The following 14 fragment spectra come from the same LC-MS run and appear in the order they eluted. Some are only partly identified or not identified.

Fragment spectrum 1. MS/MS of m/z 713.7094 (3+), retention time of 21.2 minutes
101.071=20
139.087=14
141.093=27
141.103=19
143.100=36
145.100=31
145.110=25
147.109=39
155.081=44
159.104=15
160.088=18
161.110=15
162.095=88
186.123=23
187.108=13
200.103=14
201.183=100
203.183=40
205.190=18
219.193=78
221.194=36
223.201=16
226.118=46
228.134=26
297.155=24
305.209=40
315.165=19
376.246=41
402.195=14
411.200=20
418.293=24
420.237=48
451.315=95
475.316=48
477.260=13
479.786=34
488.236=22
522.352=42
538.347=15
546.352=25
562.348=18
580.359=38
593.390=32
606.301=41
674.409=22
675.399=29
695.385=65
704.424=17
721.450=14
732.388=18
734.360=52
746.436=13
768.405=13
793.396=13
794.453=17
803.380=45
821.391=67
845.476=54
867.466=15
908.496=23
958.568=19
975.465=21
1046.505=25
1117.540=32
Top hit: [+304.2054]-DGEQSPGAALNVDEK[+304.2054] as its M+1 isotope
P(correct): 0.99
What each peak is: y1+ = 451.315, y2+ = 580.359, y3+ = 695.385, y4+ = 794.453, y5+ = 908.496, b1+ = 420.237, b2+ = 477.260, b3+ = 606.301, b4+ = 734.360, b5+ = 821.391, b7+ = 975.465, b8+ = 1046.505, b9+ = 1117.540, y2-H2O+ = 562.348, b5-H2O+ = 803.380, a5+ = 793.396, internal GAA = 200.103, internal PGA = 226.118, internal PGAA = 297.155, Imm-Q = 101.071, tag ion = 305.209

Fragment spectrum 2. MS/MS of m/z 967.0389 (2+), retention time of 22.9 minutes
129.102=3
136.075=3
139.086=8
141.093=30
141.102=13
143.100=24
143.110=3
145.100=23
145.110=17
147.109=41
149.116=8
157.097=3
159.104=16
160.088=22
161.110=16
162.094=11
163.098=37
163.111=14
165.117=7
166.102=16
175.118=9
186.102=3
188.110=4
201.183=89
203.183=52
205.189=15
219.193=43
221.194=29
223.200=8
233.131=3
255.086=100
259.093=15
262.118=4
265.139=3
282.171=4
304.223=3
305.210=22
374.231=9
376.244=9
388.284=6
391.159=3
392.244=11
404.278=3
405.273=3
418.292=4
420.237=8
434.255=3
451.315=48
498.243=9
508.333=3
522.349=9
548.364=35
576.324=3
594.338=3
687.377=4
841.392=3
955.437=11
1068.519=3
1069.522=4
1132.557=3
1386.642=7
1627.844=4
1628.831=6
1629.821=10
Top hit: [+304.2054]-STTSC[+57.0215]NISAALAK[+304.2054] as its M+1 isotope
P(correct): 0.80
What each peak is: y1+ = 451.315, y2+ = 522.349, b1+ = 392.244, b3+ = 594.338, b5+ = 841.392, b6+ = 955.437, b7+ = 1068.519, b3-H2O+ = 576.324, tag ion = 305.210, b7+ isotope = 1069.522

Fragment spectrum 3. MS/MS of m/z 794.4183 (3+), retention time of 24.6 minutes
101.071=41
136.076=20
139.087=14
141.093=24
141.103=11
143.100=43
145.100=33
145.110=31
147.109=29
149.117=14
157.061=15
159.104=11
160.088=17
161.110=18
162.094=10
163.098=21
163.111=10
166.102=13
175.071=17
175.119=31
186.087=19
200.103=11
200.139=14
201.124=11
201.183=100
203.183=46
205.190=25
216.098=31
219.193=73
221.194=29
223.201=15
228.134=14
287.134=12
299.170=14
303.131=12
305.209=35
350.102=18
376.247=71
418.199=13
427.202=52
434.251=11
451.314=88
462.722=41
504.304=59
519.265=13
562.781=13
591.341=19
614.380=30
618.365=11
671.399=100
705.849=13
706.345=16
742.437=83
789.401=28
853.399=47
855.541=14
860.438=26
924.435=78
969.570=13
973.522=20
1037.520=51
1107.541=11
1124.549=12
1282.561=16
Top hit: [+304.2054]-AQSM[+15.9949]DALSSQANLAGYK[+304.2054] as its M+2 isotope
P(correct): 0.98
What each peak is: y1+ = 451.314, y2+ = 614.380, y3+ = 671.399, y4+ = 742.437, y6+ = 969.570, b1+ = 376.247, b2+ = 504.304, b3+ = 591.341, b5+ = 853.399, b6+ = 924.435, b7+ = 1037.520, b8+ = 1124.549, b5-CH4SO+ = 789.401, b6-CH4SO+ = 860.438, b7-CH4SO+ = 973.522, internal SQA = 287.134, internal ANL = 299.170, internal SSQ = 303.131, internal SM[+15.9949]D = 350.102, Imm-Q = 101.071, Imm-Y = 136.076, tag ion = 305.209

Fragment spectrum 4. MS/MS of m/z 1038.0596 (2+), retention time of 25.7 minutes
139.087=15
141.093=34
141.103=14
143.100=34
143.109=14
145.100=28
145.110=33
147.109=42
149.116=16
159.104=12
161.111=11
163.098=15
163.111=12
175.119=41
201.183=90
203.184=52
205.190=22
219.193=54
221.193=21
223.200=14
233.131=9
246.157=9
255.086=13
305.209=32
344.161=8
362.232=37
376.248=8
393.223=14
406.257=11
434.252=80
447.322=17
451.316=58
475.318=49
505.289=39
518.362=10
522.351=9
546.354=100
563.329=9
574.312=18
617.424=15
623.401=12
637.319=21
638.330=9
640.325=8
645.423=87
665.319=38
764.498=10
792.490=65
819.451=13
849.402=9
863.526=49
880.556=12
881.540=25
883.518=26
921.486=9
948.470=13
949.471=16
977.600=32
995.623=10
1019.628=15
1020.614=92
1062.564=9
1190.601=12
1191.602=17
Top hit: [+304.2054]-EAC[+57.0215]PSVLEPYTAK[+304.2054] as its M+2 isotope
P(correct): 0.99
What each peak is: y1+ = 451.316, y2+ = 522.351, y3+ = 623.401, y5+ = 883.518, y7++ = 563.329, b1+ = 434.252, b2+ = 505.289, b3+ = 665.319, b5+ = 849.402, b6+ = 948.470, b8+ = 1190.601, a1+ = 406.257, a3+ = 637.319, tag ion = 305.209, b6+ isotope = 949.471, b8+ isotope = 1191.602

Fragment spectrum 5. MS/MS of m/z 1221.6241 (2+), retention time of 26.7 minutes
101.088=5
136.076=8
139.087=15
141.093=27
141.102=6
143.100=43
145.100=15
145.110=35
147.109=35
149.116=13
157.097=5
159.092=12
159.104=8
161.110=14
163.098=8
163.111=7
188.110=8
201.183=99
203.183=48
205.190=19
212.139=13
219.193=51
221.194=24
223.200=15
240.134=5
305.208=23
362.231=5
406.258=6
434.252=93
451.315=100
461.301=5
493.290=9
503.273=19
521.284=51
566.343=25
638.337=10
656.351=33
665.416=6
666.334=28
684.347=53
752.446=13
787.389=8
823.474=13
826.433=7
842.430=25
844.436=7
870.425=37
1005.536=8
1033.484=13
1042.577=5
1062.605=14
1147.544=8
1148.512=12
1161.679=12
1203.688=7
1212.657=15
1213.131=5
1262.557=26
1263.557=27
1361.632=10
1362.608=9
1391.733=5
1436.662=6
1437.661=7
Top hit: [+304.2054]-ESYWYNDVGTVASVDK[+304.2054] as its M+1 isotope
P(correct): 0.98
What each peak is: y1+ = 451.315, y2+ = 566.343, y3+ = 665.416, y4+ = 752.446, y5+ = 823.474, b1+ = 434.252, b2+ = 521.284, b3+ = 684.347, b4+ = 870.425, b5+ = 1033.484, b6+ = 1147.544, b7+ = 1262.557, b8+ = 1361.632, y8-H2O+ = 1062.605, y9-H2O+ = 1161.679, y11-NH3+ = 1391.733, b2-H2O+ = 503.273, b3-H2O+ = 666.334, a1+ = 406.258, a2+ = 493.290, a3+ = 656.351, a4+ = 842.430, internal VG = 157.097, Imm-Y = 136.076, Imm-W = 159.092, tag ion = 305.208, b7+ isotope = 1263.557

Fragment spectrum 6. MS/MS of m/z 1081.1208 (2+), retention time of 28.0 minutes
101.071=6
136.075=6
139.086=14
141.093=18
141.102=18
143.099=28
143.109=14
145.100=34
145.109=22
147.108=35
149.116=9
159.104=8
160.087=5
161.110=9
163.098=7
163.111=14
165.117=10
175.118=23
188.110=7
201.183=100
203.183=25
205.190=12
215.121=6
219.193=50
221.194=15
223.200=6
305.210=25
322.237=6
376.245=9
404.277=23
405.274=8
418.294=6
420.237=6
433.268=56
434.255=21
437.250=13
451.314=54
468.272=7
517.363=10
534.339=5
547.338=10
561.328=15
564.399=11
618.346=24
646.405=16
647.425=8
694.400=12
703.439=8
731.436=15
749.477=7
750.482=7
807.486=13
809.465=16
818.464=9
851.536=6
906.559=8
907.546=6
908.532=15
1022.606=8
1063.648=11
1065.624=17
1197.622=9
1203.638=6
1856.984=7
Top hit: [+304.2054]-QQGISYSQLTGQLK[+304.2054] as its M+2 isotope
P(correct): 0.98
What each peak is: y1+ = 451.314, y2+ = 564.399, y4+ = 749.477, b1+ = 433.268, b2+ = 561.328, b3+ = 618.346, b4+ = 731.436, b5+ = 818.464, a1+ = 405.274, a4+ = 703.439, Imm-Q = 101.071, Imm-Y = 136.075, tag ion = 305.210, y4+ isotope = 750.482

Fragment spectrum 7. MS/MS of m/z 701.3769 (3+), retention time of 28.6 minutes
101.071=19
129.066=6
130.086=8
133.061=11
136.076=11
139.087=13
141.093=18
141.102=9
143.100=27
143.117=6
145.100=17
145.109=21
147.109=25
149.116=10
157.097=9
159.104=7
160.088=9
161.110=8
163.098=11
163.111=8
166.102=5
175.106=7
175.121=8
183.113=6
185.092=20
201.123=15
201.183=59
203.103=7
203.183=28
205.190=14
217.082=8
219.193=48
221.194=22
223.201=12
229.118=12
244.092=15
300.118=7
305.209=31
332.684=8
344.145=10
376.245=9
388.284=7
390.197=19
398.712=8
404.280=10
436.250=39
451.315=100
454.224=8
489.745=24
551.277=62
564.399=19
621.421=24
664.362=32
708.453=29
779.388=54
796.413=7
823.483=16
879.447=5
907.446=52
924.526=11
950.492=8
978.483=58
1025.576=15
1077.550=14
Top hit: [+304.2054]-MDLDQAVTTDSGLK[+304.2054]
P(correct): 0.99
What each peak is: y1+ = 451.315, y2+ = 564.399, y3+ = 621.421, y4+ = 708.453, y5+ = 823.483, y6+ = 924.526, y7+ = 1025.576, b1+ = 436.250, b2+ = 551.277, b3+ = 664.362, b4+ = 779.388, b5+ = 907.446, b6+ = 978.483, b7+ = 1077.550, a5+ = 879.447, a6+ = 950.492, internal TT-CO = 175.106, internal VT-H2O = 183.113, internal TT-H2O = 185.092, internal VT = 201.123, internal TT = 203.103, internal TD = 217.082, internal DL = 229.118, internal DQ = 244.092, internal DLD = 344.145, Imm-Q = 101.071, tag ion = 305.209

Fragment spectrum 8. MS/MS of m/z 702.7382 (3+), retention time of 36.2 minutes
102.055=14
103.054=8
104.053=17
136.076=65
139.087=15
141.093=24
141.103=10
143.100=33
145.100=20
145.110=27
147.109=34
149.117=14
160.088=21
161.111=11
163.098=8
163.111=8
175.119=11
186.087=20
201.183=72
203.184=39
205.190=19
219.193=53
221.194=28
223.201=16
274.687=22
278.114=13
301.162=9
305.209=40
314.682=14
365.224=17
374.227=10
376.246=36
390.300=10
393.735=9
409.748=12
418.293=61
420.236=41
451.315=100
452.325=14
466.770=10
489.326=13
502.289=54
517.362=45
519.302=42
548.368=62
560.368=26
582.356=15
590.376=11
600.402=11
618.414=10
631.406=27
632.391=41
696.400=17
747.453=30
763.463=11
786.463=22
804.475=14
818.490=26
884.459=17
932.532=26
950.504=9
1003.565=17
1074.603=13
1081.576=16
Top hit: [+304.2054]-DVIATYNFITNPK[+304.2054] as its M+2 isotope
P(correct): 0.99
What each peak is: y1+ = 451.315, y2+ = 548.368, y2++ = 274.687, y4+ = 763.463, b1+ = 420.236, b2+ = 519.302, b3+ = 632.391, b5+ = 804.475, b7+ = 1081.576, b5-H2O+ = 786.463, Imm-Y = 136.076, tag ion = 305.209

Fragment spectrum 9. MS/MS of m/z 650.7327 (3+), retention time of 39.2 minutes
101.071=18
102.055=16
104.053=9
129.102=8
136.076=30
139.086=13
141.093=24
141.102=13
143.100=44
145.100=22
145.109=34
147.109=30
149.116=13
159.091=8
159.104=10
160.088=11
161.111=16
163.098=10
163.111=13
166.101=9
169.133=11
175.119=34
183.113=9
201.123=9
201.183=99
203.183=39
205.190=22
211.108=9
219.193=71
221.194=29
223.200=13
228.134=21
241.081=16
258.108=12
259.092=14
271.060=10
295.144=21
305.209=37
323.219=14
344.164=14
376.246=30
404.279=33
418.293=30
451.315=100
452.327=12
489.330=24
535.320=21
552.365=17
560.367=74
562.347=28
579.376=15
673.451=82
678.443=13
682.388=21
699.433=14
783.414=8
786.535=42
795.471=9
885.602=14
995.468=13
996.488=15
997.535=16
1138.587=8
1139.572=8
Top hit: [+304.2054]-ALALIVQEEVQK[+304.2054] as its M+1 isotope
P(correct): 0.98
What each peak is: y1+ = 451.315, y2+ = 579.376, y3+ = 678.443, b1+ = 376.246, b2+ = 489.330, b3+ = 560.367, b4+ = 673.451, b5+ = 786.535, b6+ = 885.602, y2-NH3+ = 562.347, Imm-Q = 101.071, Imm-E = 102.055, tag ion = 305.209

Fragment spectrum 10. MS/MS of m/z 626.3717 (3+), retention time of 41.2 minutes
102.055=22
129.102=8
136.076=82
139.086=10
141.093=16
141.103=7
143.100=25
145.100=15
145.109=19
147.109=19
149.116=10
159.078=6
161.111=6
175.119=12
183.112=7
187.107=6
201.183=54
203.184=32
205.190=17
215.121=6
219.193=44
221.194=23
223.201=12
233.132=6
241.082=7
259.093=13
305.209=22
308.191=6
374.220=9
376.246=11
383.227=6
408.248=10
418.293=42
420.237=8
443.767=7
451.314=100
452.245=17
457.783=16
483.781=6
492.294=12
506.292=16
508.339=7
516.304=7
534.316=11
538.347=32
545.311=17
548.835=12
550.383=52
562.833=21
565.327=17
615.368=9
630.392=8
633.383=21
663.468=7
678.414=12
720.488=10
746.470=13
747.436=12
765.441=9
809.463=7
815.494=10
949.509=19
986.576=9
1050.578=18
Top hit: [+304.2054]-M[+15.9949]LLSVADYLVK[+304.2054] as its M+1 isotope
P(correct): 0.99
What each peak is: y1+ = 451.314, y2+ = 550.383, y3+ = 663.468, b1+ = 452.245, b2+ = 565.327, b3+ = 678.414, b4+ = 765.441, b7+ = 1050.578, b4-H2O+ = 747.436, b7-CH4SO+ = 986.576, Imm-Y = 136.076, tag ion = 305.209

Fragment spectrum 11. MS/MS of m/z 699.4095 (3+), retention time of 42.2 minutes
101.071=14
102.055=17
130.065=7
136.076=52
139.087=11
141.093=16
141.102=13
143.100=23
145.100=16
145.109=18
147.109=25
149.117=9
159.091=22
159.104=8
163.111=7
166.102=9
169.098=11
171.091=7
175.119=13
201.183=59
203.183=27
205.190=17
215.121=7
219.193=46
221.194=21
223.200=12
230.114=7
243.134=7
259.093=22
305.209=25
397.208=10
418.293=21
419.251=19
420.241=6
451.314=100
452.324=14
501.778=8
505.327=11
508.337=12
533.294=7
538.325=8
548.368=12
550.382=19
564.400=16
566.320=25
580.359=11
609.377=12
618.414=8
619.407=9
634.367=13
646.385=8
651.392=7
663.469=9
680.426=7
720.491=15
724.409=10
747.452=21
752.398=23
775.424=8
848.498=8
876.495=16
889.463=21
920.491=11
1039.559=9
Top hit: [+304.2054]-NFWPAIN[+0.9840]NIGLVK[+304.2054] as its M+1 isotope
P(correct): 0.50
Other candidates: [+304.2054]-NFWPAINN[+0.9840]IGLVK[+304.2054] as its M+1 isotope, probability 0.35
What each peak is for the leading candidate: y1+ = 451.314, y2+ = 550.382, y3+ = 663.469, y4+ = 720.491, b1+ = 419.251, b2+ = 566.320, b3+ = 752.398, b5+ = 920.491, a2+ = 538.325, a3+ = 724.409, internal PAIN[+0.9840] = 397.208, Imm-W = 159.091, tag ion = 305.209

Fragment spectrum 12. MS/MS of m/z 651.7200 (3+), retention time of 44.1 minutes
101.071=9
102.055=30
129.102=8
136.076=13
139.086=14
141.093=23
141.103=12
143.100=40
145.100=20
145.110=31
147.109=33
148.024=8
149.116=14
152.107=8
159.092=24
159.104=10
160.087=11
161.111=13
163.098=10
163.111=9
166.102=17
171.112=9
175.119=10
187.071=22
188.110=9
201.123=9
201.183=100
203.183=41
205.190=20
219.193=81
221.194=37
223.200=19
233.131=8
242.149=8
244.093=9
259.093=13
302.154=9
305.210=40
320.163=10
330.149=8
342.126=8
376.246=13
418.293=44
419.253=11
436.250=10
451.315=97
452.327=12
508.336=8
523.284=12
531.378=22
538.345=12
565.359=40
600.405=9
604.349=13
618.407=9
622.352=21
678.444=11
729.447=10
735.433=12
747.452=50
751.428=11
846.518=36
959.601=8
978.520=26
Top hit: [+304.2054]-ILSEVLGEELNK[+304.2054] as its M+1 isotope
P(correct): 0.99
What each peak is: y1+ = 451.315, y2+ = 565.359, y3+ = 678.444, b1+ = 418.293, b2+ = 531.378, b3+ = 618.407, b4+ = 747.452, b5+ = 846.518, b6+ = 959.601, b3-H2O+ = 600.405, b4-H2O+ = 729.447, Imm-E = 102.055, tag ion = 305.210

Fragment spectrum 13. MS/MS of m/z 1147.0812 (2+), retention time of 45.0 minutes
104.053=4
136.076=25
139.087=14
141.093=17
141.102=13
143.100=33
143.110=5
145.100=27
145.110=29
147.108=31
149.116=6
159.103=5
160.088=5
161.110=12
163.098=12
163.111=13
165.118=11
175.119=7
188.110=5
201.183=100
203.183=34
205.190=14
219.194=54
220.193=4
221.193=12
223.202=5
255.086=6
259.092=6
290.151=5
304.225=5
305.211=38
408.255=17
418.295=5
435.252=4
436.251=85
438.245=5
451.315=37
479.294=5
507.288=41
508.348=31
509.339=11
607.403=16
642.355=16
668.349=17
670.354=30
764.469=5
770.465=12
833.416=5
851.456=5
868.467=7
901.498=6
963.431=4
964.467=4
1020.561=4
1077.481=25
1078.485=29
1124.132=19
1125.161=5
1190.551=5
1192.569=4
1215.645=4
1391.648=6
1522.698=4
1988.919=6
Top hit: [+304.2054]-MAYYEDLAEMYVGK[+304.2054] as its M+2 isotope
P(correct): 0.99
What each peak is: y1+ = 451.315, y2+ = 508.348, y3+ = 607.403, y4+ = 770.465, y5+ = 901.498, b1+ = 436.251, b2+ = 507.288, b3+ = 670.354, b4+ = 833.416, b6+ = 1077.481, b7+ = 1190.551, a1+ = 408.255, a2+ = 479.294, a3+ = 642.355, Imm-M = 104.053, Imm-Y = 136.076, tag ion = 305.211, b6+ isotope = 1078.485

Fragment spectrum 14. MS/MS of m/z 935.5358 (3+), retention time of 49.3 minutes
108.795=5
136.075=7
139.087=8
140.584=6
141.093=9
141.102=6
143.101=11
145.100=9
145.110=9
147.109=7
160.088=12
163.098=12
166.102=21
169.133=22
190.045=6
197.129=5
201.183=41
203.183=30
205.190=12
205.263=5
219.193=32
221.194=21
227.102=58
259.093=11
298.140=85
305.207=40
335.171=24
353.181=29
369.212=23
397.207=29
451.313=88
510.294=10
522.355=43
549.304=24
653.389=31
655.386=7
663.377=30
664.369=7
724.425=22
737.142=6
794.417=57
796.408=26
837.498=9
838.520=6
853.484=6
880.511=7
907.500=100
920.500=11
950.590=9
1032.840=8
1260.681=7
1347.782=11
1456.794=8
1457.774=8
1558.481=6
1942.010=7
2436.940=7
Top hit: [+304.2054]-NMLMIPGPTPVPEAVLLAMAK[+304.2054] as its M+3 isotope
P(correct): 0.90
What each peak is: y1+ = 451.313, y2+ = 522.355, y3+ = 653.389, y4+ = 724.425, y5+ = 837.498, y6+ = 950.590, b3+ = 663.377, b4+ = 794.417, b5+ = 907.500, internal PEA = 298.140, internal PGPT = 353.181, internal VPEA = 397.207

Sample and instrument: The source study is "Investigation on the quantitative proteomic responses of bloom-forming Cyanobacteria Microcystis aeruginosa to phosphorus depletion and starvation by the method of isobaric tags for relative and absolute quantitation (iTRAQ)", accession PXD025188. Sample: Microcystis aeruginosa. Recorded for this sample: strain: FACHB-905; material: cells; medium: BG-11 with varied phosphorus; time: 7 days; mixed conditions: phosphorus 5.4 mg/L (2 replicates), 0.054 mg/L (3 replicates), 0 mg/L (3 replicates); fraction: SCX fraction 5. Proteins were digested with trypsin. Mass spectrometer: Q Exactive HF. Fragmentation method: HCD.